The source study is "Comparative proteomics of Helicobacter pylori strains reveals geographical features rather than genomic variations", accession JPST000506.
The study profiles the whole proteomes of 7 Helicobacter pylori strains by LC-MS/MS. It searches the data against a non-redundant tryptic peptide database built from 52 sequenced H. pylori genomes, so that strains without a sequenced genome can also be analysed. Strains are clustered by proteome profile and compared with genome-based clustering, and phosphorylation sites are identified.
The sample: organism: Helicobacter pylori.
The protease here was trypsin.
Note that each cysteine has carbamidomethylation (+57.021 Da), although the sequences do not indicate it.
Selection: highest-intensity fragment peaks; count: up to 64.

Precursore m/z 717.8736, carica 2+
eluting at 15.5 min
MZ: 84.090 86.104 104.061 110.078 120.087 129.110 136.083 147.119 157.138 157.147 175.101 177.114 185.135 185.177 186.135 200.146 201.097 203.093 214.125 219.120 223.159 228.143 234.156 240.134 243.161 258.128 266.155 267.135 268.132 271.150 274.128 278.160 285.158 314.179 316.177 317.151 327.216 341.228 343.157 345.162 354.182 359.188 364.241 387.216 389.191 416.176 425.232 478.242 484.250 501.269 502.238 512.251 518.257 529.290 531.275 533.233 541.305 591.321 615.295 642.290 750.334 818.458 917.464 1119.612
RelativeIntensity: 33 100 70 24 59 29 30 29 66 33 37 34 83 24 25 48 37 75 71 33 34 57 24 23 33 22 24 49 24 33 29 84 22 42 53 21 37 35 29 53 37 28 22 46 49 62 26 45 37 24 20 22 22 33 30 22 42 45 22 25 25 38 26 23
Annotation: y1+ = 147.119 | a2+ = 157.138 | b2+ = 185.135 | b2+ 13C = 186.135 | y2+ = 278.160 | internal LAE = 314.179 | b3+ = 316.177 | internal NIL = 341.228 | internal MVN = 345.162 | b4+ = 387.216 | y3-H2O+ = 389.191 | y4+ = 478.242 | b5+ = 518.257 | y5+ = 591.321 | y7+ = 818.458 | y10+ = 1119.612
Possible sequences:
1. ALMAMVNILAEMK (99%)
PTMs: none
Theoretical neutral mass: 1433.7445 Da
Precursor mass error: -8.2 ppm
Share of listed intensity explained: 30%
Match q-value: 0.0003
Observed mass: 1433.733 Da